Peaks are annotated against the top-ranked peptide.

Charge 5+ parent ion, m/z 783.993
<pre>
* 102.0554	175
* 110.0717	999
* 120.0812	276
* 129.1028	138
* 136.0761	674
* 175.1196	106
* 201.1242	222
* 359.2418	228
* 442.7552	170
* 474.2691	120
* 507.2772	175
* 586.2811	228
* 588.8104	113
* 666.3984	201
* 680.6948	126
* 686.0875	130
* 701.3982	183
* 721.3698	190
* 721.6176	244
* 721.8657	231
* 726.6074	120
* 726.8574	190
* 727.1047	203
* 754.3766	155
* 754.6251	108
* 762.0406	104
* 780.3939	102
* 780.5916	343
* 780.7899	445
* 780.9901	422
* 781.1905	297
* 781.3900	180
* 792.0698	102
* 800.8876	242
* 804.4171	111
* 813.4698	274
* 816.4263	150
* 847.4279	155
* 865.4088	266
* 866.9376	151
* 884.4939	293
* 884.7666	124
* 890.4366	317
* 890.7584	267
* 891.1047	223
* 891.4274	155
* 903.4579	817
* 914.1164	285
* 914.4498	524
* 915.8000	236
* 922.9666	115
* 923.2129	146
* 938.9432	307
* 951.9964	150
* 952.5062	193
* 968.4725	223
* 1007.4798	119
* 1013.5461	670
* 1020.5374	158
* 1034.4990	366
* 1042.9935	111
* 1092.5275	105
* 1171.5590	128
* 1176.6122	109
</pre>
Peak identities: 110.0717: immonium H; 903.4579: y8; 136.0761: immonium Y; 1013.5461: b9; 914.4498: y24+++ isotope; 780.7899: parent-NH3^5 isotope; 780.9901: parent-NH3^5 2nd isotope; 1034.4990: y9; 780.5916: parent-NH3^5; 890.4366: y23+++; 938.9432: y16++; 781.1905: parent-NH3^5 3rd isotope; 914.1164: y24+++; 120.0812: immonium F; 813.4698: b7; 865.4088: y15++; 800.8876: y14++; 915.8000: b24+++; 359.2418: y3; 586.2811: y10++; 968.4725: y25+++; 201.1242: a2; 666.3984: b6; 701.3982: y6; 507.2772: b9++; 102.0554: immonium E; 442.7552: b8++; 1020.5374: b18++; 847.4279: y22+++; 816.4263: y7; 1171.5590: y10; 680.6948: b18+++; 474.2691: y4; 1007.4798: y17++; 588.8104: b10++; 1042.9935: y18++; 1176.6122: b10; 175.1196: y1; 1092.5275: y19++; 780.3939: parent-H2O^5
First choice: DLARPLFAEYAEEKVVAHFEGMLQHMSDNLDALR, firm
Formula: C173H267N47O53S2
Calculated mass: 3914.9084 Da
Explained intensity: 74%
Cleavages seen: 21 of 33
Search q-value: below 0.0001
Source protein: endopeptidase La (DVU_1472, Q72C12)
Taxon: Nitratidesulfovibrio vulgaris
Residues whose order the peaks leave open: D1-L6, E13-V15, G21-Q24, N29-L30, A32-L33

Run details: The study's record names Nitratidesulfovibrio vulgaris str. Hildenborough and Methanococcus maripaludis S2. Recorded for this sample: material: whole cells; medium: CCMA medium, anaerobic, 37 °C; time: stationary phase. Digestion protease: trypsin. Note that the data were acquired on Orbitrap Exploris 480 with HCD fragmentation.